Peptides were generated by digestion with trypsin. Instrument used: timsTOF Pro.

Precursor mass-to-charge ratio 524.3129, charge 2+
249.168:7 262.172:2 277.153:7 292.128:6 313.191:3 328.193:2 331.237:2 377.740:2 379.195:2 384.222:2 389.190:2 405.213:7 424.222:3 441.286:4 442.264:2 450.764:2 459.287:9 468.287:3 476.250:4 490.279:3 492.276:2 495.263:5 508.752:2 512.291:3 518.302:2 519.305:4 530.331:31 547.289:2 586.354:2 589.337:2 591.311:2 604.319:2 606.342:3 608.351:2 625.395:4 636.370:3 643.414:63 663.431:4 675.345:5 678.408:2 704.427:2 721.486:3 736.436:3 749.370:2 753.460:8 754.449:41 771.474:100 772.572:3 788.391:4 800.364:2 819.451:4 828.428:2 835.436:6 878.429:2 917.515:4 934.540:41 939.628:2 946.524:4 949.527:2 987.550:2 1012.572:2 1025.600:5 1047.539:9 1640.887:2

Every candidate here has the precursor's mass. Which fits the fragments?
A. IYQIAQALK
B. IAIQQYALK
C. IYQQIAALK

A, i.e. IYQIAQALK.

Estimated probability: 0.99
Explained peaks:
| m/z | ion |
|---|---|
| 331.237 | y3 +ALK |
| 459.287 | y4 +Q |
| 530.331 | y5 +A |
| 643.414 | y6 +I |
| 771.474 | y7 +Q |
| 934.540 | y8 +Y |
| 277.153 | b2 +IY |
| 405.213 | b3 +Q |
| 518.302 | b4 +I |
| 589.337 | b5 +A |
| 441.286 | y4-H2O |
| 442.264 | y4-NH3 |
| 754.449 | y7-NH3 |
| 917.515 | y8-NH3 |
| 292.128 | int(YQ) |
| 384.222 | int(IAQA) |
| 476.250 | int(YQIA) |